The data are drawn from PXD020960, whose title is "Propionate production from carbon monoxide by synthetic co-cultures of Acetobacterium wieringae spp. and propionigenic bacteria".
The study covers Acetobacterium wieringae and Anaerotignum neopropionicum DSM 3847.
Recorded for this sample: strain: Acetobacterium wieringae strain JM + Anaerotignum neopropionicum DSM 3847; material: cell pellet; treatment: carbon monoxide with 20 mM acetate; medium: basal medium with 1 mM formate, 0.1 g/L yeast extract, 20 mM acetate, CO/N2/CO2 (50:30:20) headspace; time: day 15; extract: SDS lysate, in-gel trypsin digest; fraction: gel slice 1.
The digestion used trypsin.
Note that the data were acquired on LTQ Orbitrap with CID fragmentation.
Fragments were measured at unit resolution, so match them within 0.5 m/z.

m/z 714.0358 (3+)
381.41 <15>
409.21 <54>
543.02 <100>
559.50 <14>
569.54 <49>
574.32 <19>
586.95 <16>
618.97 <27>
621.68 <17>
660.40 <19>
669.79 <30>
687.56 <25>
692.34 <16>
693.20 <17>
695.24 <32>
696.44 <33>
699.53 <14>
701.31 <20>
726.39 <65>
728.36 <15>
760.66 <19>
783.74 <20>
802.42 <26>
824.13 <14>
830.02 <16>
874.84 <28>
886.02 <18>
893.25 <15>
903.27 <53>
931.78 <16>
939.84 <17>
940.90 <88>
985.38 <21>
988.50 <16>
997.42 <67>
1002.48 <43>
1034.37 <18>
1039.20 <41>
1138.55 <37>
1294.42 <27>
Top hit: LNQPC(cam)IPSEVVTDIENALK
Estimated confidence: 90%
Mods: carbamidomethylation on C5
Intensity explained: 40%
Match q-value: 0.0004
Precursor neutral mass: 2139.086 Da
Explained peaks:
- 940.90: b17^2+
- 997.42: b18^2+
- 726.39: b6
- 569.54: b10^2+
- 1002.48: y9
- 1138.55: b10
- 669.79: b12^2+
- 802.42: y7
- 783.74: b14^2+
- 574.32: y5
- 988.50: b18-18^2+
- 893.25: y16^2+